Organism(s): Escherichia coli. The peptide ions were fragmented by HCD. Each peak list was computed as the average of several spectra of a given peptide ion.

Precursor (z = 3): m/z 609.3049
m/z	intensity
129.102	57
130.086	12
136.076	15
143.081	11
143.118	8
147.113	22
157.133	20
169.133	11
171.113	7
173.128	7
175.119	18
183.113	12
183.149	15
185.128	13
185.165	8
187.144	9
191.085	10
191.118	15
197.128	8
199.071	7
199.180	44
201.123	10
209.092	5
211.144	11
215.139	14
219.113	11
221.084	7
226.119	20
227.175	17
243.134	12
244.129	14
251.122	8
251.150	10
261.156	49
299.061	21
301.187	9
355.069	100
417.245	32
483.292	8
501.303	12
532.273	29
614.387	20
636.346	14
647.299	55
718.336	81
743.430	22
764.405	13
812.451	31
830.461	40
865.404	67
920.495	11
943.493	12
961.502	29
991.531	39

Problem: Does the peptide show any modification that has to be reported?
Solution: Modifications to report: none.

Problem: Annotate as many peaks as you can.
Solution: 147.113 -> y1, 261.156 -> y2, 417.245 -> y4, 532.273 -> y5, 647.299 -> y6, 718.336 -> y7, 865.404 -> y8, 501.303 -> b5, 614.387 -> b6, 743.430 -> b7, 830.461 -> b8, 961.502 -> b9, 129.102 -> y1-18, 130.086 -> y1-17, 244.129 -> y2-17, 483.292 -> b5-18, 812.451 -> b8-18, 943.493 -> b9-18, 173.128 -> int LS-28, 183.113 -> int LS-18, 187.144 -> int TL-28, 191.118 -> int FA-28, 197.128 -> int TL-18, 201.123 -> int LS, 215.139 -> int TL, 219.113 -> int FA, 243.134 -> int LE

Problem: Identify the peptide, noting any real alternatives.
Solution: KLSATLESMFADDGVNK
Chance of being right: 0.99